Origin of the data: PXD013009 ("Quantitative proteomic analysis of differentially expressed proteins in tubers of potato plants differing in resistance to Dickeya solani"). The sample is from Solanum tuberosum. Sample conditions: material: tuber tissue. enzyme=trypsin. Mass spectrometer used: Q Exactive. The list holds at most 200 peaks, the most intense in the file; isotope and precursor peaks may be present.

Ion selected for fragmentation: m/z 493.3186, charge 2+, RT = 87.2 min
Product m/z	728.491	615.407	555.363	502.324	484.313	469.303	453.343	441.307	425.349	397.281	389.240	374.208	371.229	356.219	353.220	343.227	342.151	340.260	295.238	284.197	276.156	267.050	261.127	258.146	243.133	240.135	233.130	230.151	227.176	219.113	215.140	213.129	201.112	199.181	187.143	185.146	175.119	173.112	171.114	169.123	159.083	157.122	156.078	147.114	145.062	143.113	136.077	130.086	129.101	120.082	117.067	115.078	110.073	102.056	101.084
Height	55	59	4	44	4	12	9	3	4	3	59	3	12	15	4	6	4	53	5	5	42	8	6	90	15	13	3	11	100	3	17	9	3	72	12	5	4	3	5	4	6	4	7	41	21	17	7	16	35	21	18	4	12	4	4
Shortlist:
* SGIIIILEK | firm
Explained intensity: 83% | Cleavages seen: 7 of 8 | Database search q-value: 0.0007
Peak assignments:
ion	m/z
internal II	227.176
b3	258.146
internal II-CO	199.181
y3	389.240
y5	615.407
y6	728.491
internal III	340.260
y4	502.324
y2	276.156
y1	147.114
y1-H2O	129.101
b2	145.062
a2	117.067
internal LE-CO	215.140
y1-NH3	130.086
internal LE	243.133
internal ILE	356.219
b3-H2O	240.135
b4	371.229
internal IILE	469.303
a3	230.151
internal IIII	453.343
internal GII	284.197
internal GI	171.114
b4-H2O	353.220
imm. E	102.056
b5	484.313
internal GIII	397.281